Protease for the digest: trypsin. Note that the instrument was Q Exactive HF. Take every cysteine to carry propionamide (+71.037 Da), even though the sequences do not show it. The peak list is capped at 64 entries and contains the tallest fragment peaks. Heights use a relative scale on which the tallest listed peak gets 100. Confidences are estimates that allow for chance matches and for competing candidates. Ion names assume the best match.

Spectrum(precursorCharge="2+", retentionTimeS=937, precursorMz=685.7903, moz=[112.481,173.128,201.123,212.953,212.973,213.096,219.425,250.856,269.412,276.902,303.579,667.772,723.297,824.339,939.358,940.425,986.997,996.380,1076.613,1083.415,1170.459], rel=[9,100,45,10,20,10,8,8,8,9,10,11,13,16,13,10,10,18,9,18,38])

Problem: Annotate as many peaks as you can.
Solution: y(6) (723.297); y(7) (824.339); y(8) (939.358); y(9) (996.380); y(10) (1083.415); y(11) (1170.459); b(2) (201.123); a(2) (173.128)

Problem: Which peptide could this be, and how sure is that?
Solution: SLSSGDTGECTDK
Match confidence: 0.99

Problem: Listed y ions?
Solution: y6, y7, y8, y9, y10 and y11.